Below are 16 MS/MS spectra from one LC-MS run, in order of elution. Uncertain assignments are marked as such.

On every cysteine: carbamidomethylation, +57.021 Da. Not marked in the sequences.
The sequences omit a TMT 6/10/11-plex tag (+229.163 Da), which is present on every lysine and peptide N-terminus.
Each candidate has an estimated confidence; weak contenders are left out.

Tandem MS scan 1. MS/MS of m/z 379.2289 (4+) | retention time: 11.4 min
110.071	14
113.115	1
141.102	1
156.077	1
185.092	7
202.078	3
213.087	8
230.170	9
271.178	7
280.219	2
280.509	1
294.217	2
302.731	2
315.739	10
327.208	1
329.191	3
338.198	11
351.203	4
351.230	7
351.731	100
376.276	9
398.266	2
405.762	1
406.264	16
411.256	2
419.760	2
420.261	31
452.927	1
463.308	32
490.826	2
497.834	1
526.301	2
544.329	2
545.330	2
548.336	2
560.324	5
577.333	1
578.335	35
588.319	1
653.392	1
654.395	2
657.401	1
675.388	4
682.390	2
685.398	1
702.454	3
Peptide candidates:
#1 KDHPDSK (confident, 99%)
Formula: C58[13C]12H115N14[15N]3O19; Theoretical neutral mass: 1512.8869 Da; Backbone bonds with an ion: 6 of 6
Fragment assignments:
351.73	b(2)^2
578.34	y(3)
463.31	y(2)
420.26	b(3)^2
110.07	Imm-H
338.20	y(4)^2
230.17	intact tag
376.28	y(1)
213.09	int PD
185.09	int PD-CO
560.32	y(3)-H2O
351.20	b(5)^3
675.39	y(4)
329.19	y(4)-H2O^2
702.45	b(2)
411.26	b(3)-H2O^2
526.30	b(5)^2
294.22	b(1)^2
280.51	b(3)^3

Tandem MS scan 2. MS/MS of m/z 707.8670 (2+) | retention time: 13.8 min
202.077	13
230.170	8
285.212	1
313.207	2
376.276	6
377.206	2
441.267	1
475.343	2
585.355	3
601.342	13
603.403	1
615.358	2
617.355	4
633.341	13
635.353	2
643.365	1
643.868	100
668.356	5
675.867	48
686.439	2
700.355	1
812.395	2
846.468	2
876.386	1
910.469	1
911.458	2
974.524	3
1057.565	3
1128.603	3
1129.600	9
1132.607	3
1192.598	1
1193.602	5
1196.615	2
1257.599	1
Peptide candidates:
#1 M[Oxidation]QCM[Oxidation]QVK (probable, 90%)
Formula: C52[13C]8H105N13[15N]2O17S3; Theoretical neutral mass: 1413.7184 Da; Backbone bonds with an ion: 5 of 6
Fragment assignments:
675.87	parent-CH4SO^2
230.17	intact tag
376.28	y(1)
974.52	y(6)-CH4SO
475.34	y(2)
686.44	y(4)-CH4SO
377.21	b(1)
846.47	y(5)-CH4SO
441.27	b(2)-CH4SO
603.40	y(3)
910.47	y(5)
876.39	b(5)-CH4SO

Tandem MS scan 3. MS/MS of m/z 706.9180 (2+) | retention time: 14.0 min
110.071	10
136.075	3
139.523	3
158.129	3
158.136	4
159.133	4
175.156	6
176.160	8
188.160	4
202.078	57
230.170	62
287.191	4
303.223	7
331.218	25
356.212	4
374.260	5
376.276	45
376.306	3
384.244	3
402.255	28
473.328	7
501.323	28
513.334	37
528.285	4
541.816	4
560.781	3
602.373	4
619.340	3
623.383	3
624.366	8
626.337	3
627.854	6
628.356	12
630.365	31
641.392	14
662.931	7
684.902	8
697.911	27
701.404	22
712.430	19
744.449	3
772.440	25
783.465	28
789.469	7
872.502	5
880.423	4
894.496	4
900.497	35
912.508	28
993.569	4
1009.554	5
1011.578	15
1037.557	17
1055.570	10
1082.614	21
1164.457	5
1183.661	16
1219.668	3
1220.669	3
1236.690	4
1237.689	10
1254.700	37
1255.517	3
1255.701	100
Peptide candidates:
#1 TAVEAAQHK (confident, 99%)
Formula: C56[13C]8H107N15[15N]2O18; Theoretical neutral mass: 1411.8189 Da; Backbone bonds with an ion: 8 of 8
Fragment assignments:
230.17	intact tag
376.28	y(1)
513.33	y(2)
900.50	b(7)
630.37	b(4)
783.47	y(5)
501.32	b(3)
402.26	b(2)
912.51	y(6)
697.91	parent-H2O^2
772.44	b(6)
331.22	b(1)
701.40	b(5)
1082.61	y(8)
712.43	y(4)
1037.56	b(8)
1011.58	y(7)
641.39	y(3)
110.07	Imm-H
624.37	y(3)-NH3
473.33	a(3)
303.22	a(1)
872.50	a(7)
374.26	a(2)
602.37	a(4)
993.57	y(7)-H2O
541.82	y(8)^2
894.50	y(6)-H2O
623.38	y(3)-H2O
744.45	a(6)
384.24	b(2)-H2O

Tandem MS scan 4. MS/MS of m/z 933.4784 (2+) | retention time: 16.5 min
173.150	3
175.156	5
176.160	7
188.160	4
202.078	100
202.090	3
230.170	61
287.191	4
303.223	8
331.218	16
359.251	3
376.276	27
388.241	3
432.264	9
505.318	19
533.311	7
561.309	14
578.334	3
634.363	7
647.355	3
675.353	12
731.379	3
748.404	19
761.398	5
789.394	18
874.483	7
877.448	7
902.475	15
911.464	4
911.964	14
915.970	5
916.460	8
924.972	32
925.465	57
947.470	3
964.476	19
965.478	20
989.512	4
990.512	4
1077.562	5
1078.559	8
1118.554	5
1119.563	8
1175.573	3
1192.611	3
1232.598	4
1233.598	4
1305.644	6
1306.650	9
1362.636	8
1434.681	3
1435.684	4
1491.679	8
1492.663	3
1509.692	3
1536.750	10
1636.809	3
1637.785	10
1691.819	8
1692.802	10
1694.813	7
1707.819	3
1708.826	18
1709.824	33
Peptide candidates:
#1 TTENNLSENEEK (confident, 99%)
Formula: C71[13C]8H130N18[15N]2O31; Theoretical neutral mass: 1864.9420 Da; Backbone bonds with an ion: 11 of 11
Fragment assignments:
230.17	intact tag
924.97	parent-NH3^2
376.28	y(1)
965.48	y(6)+i
505.32	y(2)
748.40	y(4)
964.48	y(6)
789.39	b(5)
331.22	b(1)
902.48	b(6)
561.31	b(3)
675.35	b(4)
1306.65	y(9)+i
432.26	b(2)
303.22	a(1)
634.36	y(3)
533.31	a(3)
874.48	a(6)
877.45	y(5)
1305.64	y(9)
761.40	a(5)
1118.55	b(8)
1077.56	y(7)
1435.68	y(10)+i
990.51	b(7)+i
989.51	b(7)
1233.60	b(9)+i
1232.60	b(9)
1434.68	y(10)
647.36	a(4)
359.25	y(1)-NH3
731.38	y(4)-NH3

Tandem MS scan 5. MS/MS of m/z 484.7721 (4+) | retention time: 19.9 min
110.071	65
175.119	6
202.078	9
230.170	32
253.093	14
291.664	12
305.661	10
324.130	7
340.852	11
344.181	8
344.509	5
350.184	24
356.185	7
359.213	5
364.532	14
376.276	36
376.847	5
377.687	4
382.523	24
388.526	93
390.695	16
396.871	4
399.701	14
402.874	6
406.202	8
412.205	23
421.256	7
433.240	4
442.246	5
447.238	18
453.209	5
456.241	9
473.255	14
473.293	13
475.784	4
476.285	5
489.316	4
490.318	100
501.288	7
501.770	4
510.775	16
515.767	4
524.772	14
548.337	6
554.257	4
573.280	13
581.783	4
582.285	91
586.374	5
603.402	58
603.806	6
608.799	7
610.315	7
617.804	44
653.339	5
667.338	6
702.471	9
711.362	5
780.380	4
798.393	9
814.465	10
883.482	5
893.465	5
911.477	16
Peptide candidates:
#1 ENHTSIHDAVLNK (possible, 50%)
#2 ENHTSLHDAVLNK (possible, 50%)
The I/L forms fit the peaks equally well.
Fragment assignments for the leading candidate:
490.32	y(2)
388.53	b(8)^3
582.29	b(8)^2
110.07	Imm-H
603.40	y(3)
617.80	b(9)^2
376.28	y(1)
230.17	intact tag
350.18	b(7)^3
412.21	b(9)^3
447.24	b(6)-H2O^2
390.70	b(5)-H2O^2
911.48	b(6)
253.09	int HD
524.77	b(7)^2
473.26	b(2)
399.70	b(5)^2
573.28	b(8)-H2O^2
473.29	y(2)-NH3
305.66	b(3)^2
456.24	b(6)^2
798.39	b(5)
702.47	y(4)
608.80	b(9)-H2O^2
610.32	b(3)
356.19	b(4)^2
324.13	int HDA
667.34	b(10)^2
453.21	int SIHD
586.37	y(3)-NH3
883.48	a(6)
711.36	b(4)
359.21	b(1)
893.47	b(6)-H2O
780.38	b(5)-H2O
515.77	b(7)-H2O^2

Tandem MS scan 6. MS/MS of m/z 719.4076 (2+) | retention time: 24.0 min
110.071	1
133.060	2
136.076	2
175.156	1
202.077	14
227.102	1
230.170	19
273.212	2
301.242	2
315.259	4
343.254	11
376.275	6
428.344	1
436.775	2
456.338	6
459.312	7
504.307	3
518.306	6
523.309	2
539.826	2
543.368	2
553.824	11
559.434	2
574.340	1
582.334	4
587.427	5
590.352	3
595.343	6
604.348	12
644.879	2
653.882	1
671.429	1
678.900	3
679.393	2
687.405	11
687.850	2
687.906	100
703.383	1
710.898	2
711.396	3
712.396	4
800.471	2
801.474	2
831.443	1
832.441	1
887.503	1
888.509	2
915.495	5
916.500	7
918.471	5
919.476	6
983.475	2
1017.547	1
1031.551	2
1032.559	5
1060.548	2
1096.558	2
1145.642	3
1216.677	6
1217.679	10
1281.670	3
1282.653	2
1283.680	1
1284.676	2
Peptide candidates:
#1 LISQEDM[Oxidation]K (probable, 90%)
Formula: C56[13C]8H110N12[15N]2O20S; Theoretical neutral mass: 1436.7951 Da; Backbone bonds with an ion: 7 of 7
Fragment assignments:
230.17	intact tag
343.25	b(1)
687.41	parent-CH4SO^2
459.31	y(2)-CH4SO
456.34	b(2)
376.28	y(1)
919.48	y(6)-CH4SO+i
918.47	y(6)-CH4SO
915.50	b(6)
315.26	a(1)
711.40	parent-NH3^2+i
543.37	b(3)
710.90	parent-NH3^2
523.31	y(2)
800.47	b(5)
1031.55	y(7)-CH4SO
703.38	y(4)-CH4SO
671.43	b(4)
574.34	y(3)-CH4SO
428.34	a(2)
887.50	a(6)
832.44	y(5)-CH4SO+i
831.44	y(5)-CH4SO

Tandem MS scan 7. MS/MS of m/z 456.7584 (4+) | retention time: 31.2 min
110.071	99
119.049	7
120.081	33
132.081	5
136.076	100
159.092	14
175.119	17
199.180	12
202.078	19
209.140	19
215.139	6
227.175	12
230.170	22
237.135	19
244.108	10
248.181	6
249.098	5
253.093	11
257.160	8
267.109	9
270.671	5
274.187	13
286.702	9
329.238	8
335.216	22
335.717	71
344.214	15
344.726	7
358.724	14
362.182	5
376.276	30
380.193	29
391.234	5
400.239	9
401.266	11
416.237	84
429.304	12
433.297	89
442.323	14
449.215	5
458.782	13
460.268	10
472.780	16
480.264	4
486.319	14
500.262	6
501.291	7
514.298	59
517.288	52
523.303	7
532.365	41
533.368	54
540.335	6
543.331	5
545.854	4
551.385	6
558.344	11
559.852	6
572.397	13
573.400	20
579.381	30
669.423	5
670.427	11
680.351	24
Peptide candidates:
#1 VLHHDITVYGWVR (confident, 99%)
Formula: C83[13C]4H131N22[15N]O20; Theoretical neutral mass: 1823.0045 Da; Backbone bonds with an ion: 12 of 12
Fragment assignments:
136.08	Imm-Y
110.07	Imm-H
416.24	b(5)^2
514.30	b(7)-H2O^2
517.29	y(4)
579.38	b(3)
680.35	y(5)
230.17	intact tag
175.12	y(1)
472.78	b(6)^2
159.09	Imm-W
358.72	b(4)^2
442.32	b(2)
274.19	y(2)
253.09	int HD
244.11	int GW
460.27	y(3)
329.24	b(1)
257.16	y(2)-NH3
523.30	b(7)^2
551.39	a(3)
215.14	int IT
500.26	y(4)-NH3

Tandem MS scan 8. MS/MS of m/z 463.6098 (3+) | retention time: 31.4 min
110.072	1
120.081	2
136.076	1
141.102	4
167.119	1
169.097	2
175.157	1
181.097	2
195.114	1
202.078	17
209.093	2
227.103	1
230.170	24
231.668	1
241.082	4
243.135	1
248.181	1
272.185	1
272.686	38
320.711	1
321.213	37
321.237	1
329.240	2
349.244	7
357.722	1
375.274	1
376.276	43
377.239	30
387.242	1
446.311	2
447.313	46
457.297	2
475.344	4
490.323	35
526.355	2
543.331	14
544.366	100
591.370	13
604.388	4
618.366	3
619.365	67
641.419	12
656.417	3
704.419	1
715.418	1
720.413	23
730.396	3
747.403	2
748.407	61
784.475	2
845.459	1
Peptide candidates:
#1 FLEEPPAK (confident, 99%)
Formula: C60[13C]8H107N11[15N]2O17; Theoretical neutral mass: 1387.8117 Da; Backbone bonds with an ion: 7 of 7
Fragment assignments:
544.37	y(3)
619.37	b(3)
748.41	b(4)
447.31	y(2)
376.28	y(1)
272.69	y(3)^2
321.21	y(4)^2
490.32	b(2)
377.24	b(1)
230.17	intact tag
720.41	a(4)
591.37	a(3)
641.42	y(4)
349.24	a(1)
141.10	int PA-CO
730.40	b(4)-H2O
169.10	int PA
209.09	int EP-H2O
120.08	Imm-F
526.36	y(3)-H2O
845.46	b(5)
195.11	int PP
167.12	int PP-CO
227.10	int EP
243.14	int LE

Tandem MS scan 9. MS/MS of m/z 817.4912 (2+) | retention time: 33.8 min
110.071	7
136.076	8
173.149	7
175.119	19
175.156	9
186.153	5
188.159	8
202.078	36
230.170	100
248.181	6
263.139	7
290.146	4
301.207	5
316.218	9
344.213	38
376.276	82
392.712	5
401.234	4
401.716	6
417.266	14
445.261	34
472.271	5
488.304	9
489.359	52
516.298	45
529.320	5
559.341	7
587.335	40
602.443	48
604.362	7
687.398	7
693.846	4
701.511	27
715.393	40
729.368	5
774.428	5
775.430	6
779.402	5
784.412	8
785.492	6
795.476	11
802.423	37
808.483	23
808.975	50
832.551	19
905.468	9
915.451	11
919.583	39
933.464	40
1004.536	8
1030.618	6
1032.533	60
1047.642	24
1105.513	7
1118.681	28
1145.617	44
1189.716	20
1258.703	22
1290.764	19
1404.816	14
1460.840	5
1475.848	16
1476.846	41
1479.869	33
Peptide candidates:
#1 NTAAQSMVLLK (confident, 99%)
Formula: C66[13C]8H130N16[15N]2O20S; Theoretical neutral mass: 1632.9639 Da; Backbone bonds with an ion: 10 of 10
Fragment assignments:
230.17	intact tag
376.28	y(1)
1032.53	b(8)
489.36	y(2)
808.98	parent-NH3^2
602.44	y(3)
516.30	b(3)
1145.62	b(9)
933.46	b(7)
587.34	b(4)
715.39	b(5)
919.58	y(6)
344.21	b(1)
802.42	b(6)
445.26	b(2)
1118.68	y(8)
701.51	y(4)
1047.64	y(7)
808.48	parent-H2O^2
1258.70	b(10)
1189.72	y(9)
1290.76	y(10)
832.55	y(5)
417.27	a(2)
915.45	b(7)-H2O
316.22	a(1)
905.47	a(7)
488.30	a(3)
784.41	b(6)-H2O
1004.54	a(8)
687.40	a(5)
559.34	a(4)
1030.62	y(7)-NH3
774.43	a(6)

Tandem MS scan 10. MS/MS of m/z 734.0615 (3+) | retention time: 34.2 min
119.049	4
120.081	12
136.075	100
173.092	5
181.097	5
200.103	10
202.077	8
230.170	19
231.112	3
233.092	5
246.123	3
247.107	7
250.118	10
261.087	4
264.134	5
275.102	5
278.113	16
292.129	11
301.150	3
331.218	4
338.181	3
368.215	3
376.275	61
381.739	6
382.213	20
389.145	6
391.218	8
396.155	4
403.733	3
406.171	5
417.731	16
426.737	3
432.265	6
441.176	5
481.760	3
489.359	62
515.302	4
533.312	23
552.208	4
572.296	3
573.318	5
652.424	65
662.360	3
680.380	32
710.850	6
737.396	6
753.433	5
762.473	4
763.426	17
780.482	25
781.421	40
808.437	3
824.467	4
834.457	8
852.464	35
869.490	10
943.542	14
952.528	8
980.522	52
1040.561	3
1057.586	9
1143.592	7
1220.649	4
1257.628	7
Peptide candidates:
#1 TTTFTAQYNYQYLK (confident, 99%)
Formula: C97[13C]8H156N20[15N]2O29; Theoretical neutral mass: 2199.1618 Da; Backbone bonds with an ion: 13 of 13
Fragment assignments:
136.08	Imm-Y
652.42	y(3)
489.36	y(2)
376.28	y(1)
980.52	b(7)
781.42	b(5)
852.46	b(6)
680.38	b(4)
780.48	y(4)
533.31	b(3)
230.17	intact tag
278.11	int YN
943.54	y(5)
120.08	Imm-F
292.13	int QY
250.12	int YN-CO
200.10	int AQ
1057.59	y(6)
834.46	b(6)-H2O
952.53	a(7)
1257.63	b(9)
1143.59	b(8)
432.27	b(2)
753.43	a(5)
264.13	int QY-CO
441.18	int YNY
406.17	int QYN
173.09	int TA
331.22	b(1)
824.47	a(6)
762.47	y(4)-H2O
1220.65	y(7)
515.30	b(3)-H2O
301.15	int TAQ
1040.56	y(6)-NH3

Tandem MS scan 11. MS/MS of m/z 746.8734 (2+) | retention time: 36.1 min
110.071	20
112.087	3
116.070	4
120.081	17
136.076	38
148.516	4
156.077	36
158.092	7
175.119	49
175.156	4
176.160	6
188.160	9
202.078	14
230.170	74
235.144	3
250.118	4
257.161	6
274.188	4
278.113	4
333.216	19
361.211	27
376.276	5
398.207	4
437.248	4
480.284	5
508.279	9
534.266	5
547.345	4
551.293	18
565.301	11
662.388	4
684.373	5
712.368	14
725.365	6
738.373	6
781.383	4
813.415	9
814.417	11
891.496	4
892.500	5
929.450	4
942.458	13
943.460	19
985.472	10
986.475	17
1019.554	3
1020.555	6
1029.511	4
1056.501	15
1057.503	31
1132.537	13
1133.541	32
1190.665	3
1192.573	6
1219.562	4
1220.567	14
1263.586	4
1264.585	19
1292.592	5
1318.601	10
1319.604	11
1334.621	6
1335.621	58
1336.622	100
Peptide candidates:
#1 MFGFTENYVR (confident, 99%)
Formula: C66[13C]4H102N15[15N]O18S; Theoretical neutral mass: 1491.7383 Da; Backbone bonds with an ion: 9 of 9
Fragment assignments:
230.17	intact tag
175.12	y(1)
136.08	Imm-Y
361.21	b(1)
333.22	a(1)
551.29	y(4)
120.08	Imm-F
1056.50	b(7)
712.37	b(4)
1132.54	y(9)
942.46	b(6)
565.30	b(3)
985.47	y(8)
508.28	b(2)
813.42	b(5)
158.09	y(1)-NH3
257.16	y(2)-NH3
534.27	y(4)-NH3
684.37	a(4)
480.28	a(2)
437.25	y(3)
274.19	y(2)
781.38	y(6)
1219.56	b(8)
112.09	Imm-R-NH3

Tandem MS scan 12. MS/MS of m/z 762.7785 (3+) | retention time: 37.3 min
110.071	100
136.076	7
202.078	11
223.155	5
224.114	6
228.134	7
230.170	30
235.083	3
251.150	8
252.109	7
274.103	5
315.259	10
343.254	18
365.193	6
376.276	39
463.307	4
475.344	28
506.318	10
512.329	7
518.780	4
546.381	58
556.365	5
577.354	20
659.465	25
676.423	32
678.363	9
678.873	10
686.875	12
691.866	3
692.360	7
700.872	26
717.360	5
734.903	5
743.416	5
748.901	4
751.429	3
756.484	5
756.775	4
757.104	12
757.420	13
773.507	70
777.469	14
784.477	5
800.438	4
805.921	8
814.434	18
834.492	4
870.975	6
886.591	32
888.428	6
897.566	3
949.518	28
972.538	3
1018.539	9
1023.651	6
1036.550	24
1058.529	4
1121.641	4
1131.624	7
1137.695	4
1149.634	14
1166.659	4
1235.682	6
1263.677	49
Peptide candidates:
#1 IYAVTGDSLNHLNIAVK (confident, 99%)
Formula: C98[13C]8H174N24[15N]2O29; Theoretical neutral mass: 2285.3149 Da; Backbone bonds with an ion: 16 of 16
Fragment assignments:
110.07	Imm-H
773.51	y(5)
546.38	y(3)
1263.68	b(10)
376.28	y(1)
886.59	y(6)
676.42	b(4)
230.17	intact tag
475.34	y(2)
949.52	b(7)
700.87	b(11)^2
659.47	y(4)
1036.55	b(8)
577.35	b(3)
814.43	b(13)^2
343.25	b(1)
1149.63	b(9)
777.47	b(5)
757.42	b(12)^2
757.10	parent-NH3^3
506.32	b(2)
315.26	a(1)
1018.54	b(8)-H2O
805.92	b(13)-NH3^2
251.15	int HL
136.08	Imm-Y
252.11	int NH
512.33	y(7)^2
692.36	b(11)-NH3^2
228.13	int LN
1131.62	b(9)-H2O
224.11	int NH-CO
365.19	int LNH
1023.65	y(7)
870.98	b(14)^2
1235.68	a(10)
223.16	int HL-CO
274.10	int TGD
756.48	y(5)-NH3
834.49	b(6)
748.90	b(12)-NH3^2
1137.70	y(8)
1121.64	a(9)
756.78	parent-H2O^3
691.87	b(11)-H2O^2
972.54	y(16)^2

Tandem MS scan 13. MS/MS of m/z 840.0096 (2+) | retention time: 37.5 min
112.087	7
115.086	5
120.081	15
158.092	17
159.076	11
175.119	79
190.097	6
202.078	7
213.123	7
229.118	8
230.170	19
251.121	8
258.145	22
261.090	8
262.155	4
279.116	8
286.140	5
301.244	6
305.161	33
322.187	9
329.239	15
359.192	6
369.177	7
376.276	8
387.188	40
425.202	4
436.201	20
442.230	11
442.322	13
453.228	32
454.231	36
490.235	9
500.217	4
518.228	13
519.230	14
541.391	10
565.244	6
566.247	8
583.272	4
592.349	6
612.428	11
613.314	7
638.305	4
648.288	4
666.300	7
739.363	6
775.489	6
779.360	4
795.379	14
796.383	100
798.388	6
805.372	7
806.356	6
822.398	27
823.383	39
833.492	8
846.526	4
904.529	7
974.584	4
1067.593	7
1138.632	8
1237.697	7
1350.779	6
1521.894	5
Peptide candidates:
#1 VIVAYAGALSEK (probable, 90%)
Formula: C72[13C]8H133N15[15N]2O21; Theoretical neutral mass: 1678.0071 Da; Backbone bonds with an ion: 9 of 11
Fragment assignments:
230.17	intact tag
329.24	b(1)
442.32	b(2)
612.43	b(4)
541.39	b(3)
376.28	y(1)
833.49	y(6)
1138.63	y(9)
1067.59	y(8)
904.53	y(7)
1237.70	y(10)
301.24	a(1)
592.35	y(3)
775.49	b(5)
1350.78	y(11)
846.53	b(6)
974.58	b(8)

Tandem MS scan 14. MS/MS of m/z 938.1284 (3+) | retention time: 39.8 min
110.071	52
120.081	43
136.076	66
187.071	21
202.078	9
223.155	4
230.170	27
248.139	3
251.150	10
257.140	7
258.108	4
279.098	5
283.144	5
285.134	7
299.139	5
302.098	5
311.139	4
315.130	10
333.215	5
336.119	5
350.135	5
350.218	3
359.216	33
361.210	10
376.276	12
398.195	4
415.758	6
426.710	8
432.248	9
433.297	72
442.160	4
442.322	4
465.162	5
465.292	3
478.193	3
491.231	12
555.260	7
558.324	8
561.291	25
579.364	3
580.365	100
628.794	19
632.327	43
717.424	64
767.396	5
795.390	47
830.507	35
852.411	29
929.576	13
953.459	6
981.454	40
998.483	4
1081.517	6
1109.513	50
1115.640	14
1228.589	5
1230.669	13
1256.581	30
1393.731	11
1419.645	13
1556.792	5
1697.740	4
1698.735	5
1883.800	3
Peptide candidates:
#1 MAEAYGEQFYYDGEVLHFGK (confident, 99%)
Formula: C125[13C]8H188N26[15N]2O37S; Theoretical neutral mass: 2811.3620 Da; Backbone bonds with an ion: 18 of 19
Fragment assignments:
580.37	y(3)
433.30	y(2)
136.08	Imm-Y
717.42	y(4)
110.07	Imm-H
1109.51	b(8)
795.39	b(5)
120.08	Imm-F
632.33	b(4)
981.45	b(7)
830.51	y(5)
359.22	y(4)^2
1256.58	b(9)
852.41	b(6)
230.17	intact tag
561.29	b(3)
187.07	int GE
1115.64	y(8)
1419.65	b(10)
1230.67	y(9)
929.58	y(6)
376.28	y(1)
1393.73	y(10)
251.15	int LH
361.21	b(1)
315.13	int GEQ
432.25	b(2)
558.32	y(8)^2
285.13	int HF
257.14	int HF-CO
953.46	a(7)
1081.52	a(8)
415.76	y(5)^2
283.14	int FY-CO
1556.79	y(11)
350.14	int YGE
465.16	int YDGE
302.10	int DGE
1698.74	b(12)+i
336.12	int YDG
767.40	a(5)
279.10	int YD
333.22	a(1)
1228.59	a(9)
258.11	int EQ
1697.74	b(12)
311.14	int FY
442.16	int YYD
223.16	int LH-CO
1883.80	b(14)
350.22	int VLH
478.19	int YGEQ
465.29	y(6)^2

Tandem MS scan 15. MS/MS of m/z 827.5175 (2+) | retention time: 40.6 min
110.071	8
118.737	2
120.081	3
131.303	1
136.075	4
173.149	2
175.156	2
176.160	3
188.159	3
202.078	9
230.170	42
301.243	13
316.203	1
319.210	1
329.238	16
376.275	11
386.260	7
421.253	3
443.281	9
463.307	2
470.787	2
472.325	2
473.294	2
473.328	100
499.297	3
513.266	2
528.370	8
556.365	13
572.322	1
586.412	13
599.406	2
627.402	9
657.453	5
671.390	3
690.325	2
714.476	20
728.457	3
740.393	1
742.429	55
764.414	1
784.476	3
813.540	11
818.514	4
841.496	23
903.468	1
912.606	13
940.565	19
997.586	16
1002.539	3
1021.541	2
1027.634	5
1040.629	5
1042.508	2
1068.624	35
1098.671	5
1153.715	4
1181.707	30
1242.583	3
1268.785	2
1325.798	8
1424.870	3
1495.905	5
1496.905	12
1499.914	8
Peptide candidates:
#1 VGGLADVVGALPK (confident, 99%)
Formula: C70[13C]8H134N16[15N]2O20; Theoretical neutral mass: 1653.0231 Da; Backbone bonds with an ion: 12 of 12
Fragment assignments:
473.33	y(2)
742.43	b(6)
230.17	intact tag
1068.62	b(10)
1181.71	b(11)
841.50	b(7)
714.48	y(5)
940.57	b(8)
329.24	b(1)
997.59	b(9)
912.61	y(7)
556.37	b(4)
586.41	y(3)
301.24	a(1)
813.54	y(6)
376.28	y(1)
627.40	b(5)
443.28	b(3)
1325.80	y(12)
528.37	a(4)
386.26	b(2)
1098.67	y(9)
1040.63	a(10)
1027.63	y(8)
657.45	y(4)
818.51	parent-H2O^2
1153.72	a(11)
599.41	a(5)
1268.79	y(11)

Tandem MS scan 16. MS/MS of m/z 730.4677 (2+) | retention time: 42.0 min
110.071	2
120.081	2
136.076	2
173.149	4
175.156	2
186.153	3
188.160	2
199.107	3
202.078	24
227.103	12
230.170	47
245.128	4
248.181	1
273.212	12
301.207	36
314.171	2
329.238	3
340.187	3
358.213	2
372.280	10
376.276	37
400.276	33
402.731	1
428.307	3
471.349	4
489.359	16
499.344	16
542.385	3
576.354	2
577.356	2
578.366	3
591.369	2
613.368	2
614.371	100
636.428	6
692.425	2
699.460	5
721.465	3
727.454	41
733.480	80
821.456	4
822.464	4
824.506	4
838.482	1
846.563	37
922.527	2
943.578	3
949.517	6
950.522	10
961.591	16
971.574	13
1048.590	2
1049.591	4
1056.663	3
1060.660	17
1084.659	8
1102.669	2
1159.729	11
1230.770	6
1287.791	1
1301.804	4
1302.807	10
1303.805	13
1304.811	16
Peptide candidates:
#1 AVVDLPFIK (confident, 99%)
Formula: C65[13C]8H120N12[15N]2O16; Theoretical neutral mass: 1458.9216 Da; Backbone bonds with an ion: 8 of 8
Fragment assignments:
614.37	b(4)
733.48	y(4)
230.17	intact tag
727.45	b(5)
376.28	y(1)
846.56	y(5)
301.21	b(1)
400.28	b(2)
1060.66	y(7)
499.34	b(3)
961.59	y(6)
489.36	y(2)
971.57	b(7)
273.21	a(1)
1159.73	y(8)
372.28	a(2)
1084.66	b(8)
636.43	y(3)
699.46	a(5)
824.51	b(6)
245.13	int PF
471.35	a(3)
721.47	parent-H2O^2
943.58	y(6)-H2O
1056.66	a(8)
120.08	Imm-F
314.17	int VVD
358.21	int LPF

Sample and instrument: Sample species: Chryseobacterium sp. P567. The sample: strain: WX1; material: cells; time: 24 h; medium: doxycycline degradation medium. The digesting enzyme was trypsin. Which instrument and fragmentation? Orbitrap Exploris 480 and HCD.